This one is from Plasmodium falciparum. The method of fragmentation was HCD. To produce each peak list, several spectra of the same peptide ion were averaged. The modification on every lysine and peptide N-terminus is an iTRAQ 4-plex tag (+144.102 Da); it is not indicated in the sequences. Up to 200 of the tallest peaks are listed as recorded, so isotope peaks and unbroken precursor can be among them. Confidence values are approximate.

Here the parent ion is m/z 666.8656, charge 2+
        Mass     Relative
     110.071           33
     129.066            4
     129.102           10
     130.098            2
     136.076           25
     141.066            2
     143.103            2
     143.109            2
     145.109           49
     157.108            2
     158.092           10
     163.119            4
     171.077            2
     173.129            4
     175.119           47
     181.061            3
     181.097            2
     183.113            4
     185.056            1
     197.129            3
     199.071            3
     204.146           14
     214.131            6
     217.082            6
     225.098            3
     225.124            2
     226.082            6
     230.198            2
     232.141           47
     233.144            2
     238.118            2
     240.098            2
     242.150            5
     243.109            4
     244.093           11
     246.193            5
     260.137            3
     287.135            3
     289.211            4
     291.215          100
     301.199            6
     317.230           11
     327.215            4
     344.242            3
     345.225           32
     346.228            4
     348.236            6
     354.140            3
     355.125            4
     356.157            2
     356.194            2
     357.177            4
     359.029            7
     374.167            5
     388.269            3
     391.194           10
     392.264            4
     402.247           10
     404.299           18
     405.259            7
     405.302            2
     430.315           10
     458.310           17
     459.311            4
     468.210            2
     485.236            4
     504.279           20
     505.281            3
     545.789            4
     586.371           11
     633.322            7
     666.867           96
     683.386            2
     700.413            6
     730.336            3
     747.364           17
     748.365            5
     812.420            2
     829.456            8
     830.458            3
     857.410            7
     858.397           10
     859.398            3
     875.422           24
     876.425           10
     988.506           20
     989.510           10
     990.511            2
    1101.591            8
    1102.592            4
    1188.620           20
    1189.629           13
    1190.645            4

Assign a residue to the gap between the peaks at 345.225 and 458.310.
It works out to 113.085, which fits leucine or isoleucine (L/I) (residue mass 113.084).

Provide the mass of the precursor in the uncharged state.
1331.717 Da = 2 × (m/z − 1.00728).

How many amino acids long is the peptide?
Length: 10 residues.

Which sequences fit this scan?
* SIIQNEISER: very high, 99%

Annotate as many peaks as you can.
intact tag (145.109), y1-H2O (157.108), y1-NH3 (158.092), y1 (175.119), int(SE-H2O) (199.071), a1 (204.146), int(SE) (217.082), int(NE-H2O) (226.082), b1 (232.141), b1 M+1 (233.144), int(IQ) (242.150), int(QN) (243.109), int(NE) (244.093), y2-NH3 (287.135), a2 (317.230), b2-H2O (327.215), b2 (345.225), b2 M+1 (346.228), int(IQN) (356.194), int(NEI) (357.177), y3-NH3 (374.167), y3 (391.194), a3 (430.315), b3 (458.310), b3 M+1 (459.311), int(IQNE) (485.236), y4 (504.279), y4 M+1 (505.281), b4 (586.371), y5 (633.322), precursor++ (666.867), b5-NH3 (683.386), b5 (700.413), y6-NH3 (730.336), y6 (747.364), y6 M+1 (748.365), b6 (829.456), b6 M+1 (830.458), y7-H2O (857.410), y7-NH3 (858.397), y7-NH3 M+1 (859.398), y7 (875.422), y7 M+1 (876.425), y8 (988.506), y8 M+1 (989.510), y8 M+2 (990.511), y9 (1101.591), y9 M+1 (1102.592)

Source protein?
Uncharacterized protein (MAL7P1.13, C0H4K2), residues 172 to 181.

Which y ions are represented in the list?
y1, y3, y4, y5, y6, y7, y8 and y9.

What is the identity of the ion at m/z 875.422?
At m/z 875.422: y7, corresponding to the last 7 residues (QNEISER), charge 1+.

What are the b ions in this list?
b1, b2, b3, b4, b5 and b6.